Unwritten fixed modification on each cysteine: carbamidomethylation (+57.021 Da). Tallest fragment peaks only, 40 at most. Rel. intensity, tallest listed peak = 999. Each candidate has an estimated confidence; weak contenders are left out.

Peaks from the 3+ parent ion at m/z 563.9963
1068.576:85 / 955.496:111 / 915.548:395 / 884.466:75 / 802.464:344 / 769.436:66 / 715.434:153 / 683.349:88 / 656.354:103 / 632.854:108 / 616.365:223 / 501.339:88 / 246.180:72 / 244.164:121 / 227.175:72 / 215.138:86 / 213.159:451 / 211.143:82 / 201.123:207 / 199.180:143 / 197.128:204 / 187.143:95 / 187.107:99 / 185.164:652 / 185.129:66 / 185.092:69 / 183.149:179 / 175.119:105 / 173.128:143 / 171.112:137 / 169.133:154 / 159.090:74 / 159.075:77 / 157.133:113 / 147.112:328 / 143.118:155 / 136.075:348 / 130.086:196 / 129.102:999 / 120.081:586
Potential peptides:
1. KSPIPVIADIHFQPK [0.99]
Chemical formula: C80H128N20O20 | Calculated mass: 1688.9614 Da | Backbone bonds with an ion: 8 of 14 | Neutral mass: 1688.967 Da
Ion assignments:
1068.576:85 y9+ / 955.496:111 y8+ / 915.548:395 ? / 884.466:75 y7+ / 802.464:344 ? / 769.436:66 y6+ / 715.434:153 ? / 683.349:88 ? / 656.354:103 y5+ / 632.854:108 y11++ / 616.365:223 ? / 501.339:88 ? / 246.180:72 ? / 244.164:121 y2+ / 227.175:72 ? / 215.138:86 ? / 213.159:451 ? / 211.143:82 ? / 201.123:207 ? / 199.180:143 ? / 197.128:204 ? / 187.143:95 ? / 187.107:99 ? / 185.164:652 ? / 185.129:66 ? / 185.092:69 ? / 183.149:179 ? / 175.119:105 ? / 173.128:143 ? / 171.112:137 ? / 169.133:154 ? / 159.090:74 ? / 159.075:77 ? / 157.133:113 ? / 147.112:328 y1+ / 143.118:155 ? / 136.075:348 ? / 130.086:196 y1-NH3+ / 129.102:999 y1-H2O+ / 120.081:586 immonium F

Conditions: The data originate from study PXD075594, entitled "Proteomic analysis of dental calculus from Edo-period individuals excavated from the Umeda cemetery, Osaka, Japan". Palaeoproteomic analysis of dental calculus from premodern commoners buried in an urban cemetery, used to identify dietary proteins and assess the accessibility of food items. Calculus from each individual was extracted separately, and EDTA and pellet fractions were analysed by LC-MS/MS alongside bone collagen stable isotope analysis. Sample conditions: organism: Homo sapiens; material: dental calculus (archaeological). The peptides result from digestion with trypsin. Acquired on Q Exactive Plus with HCD.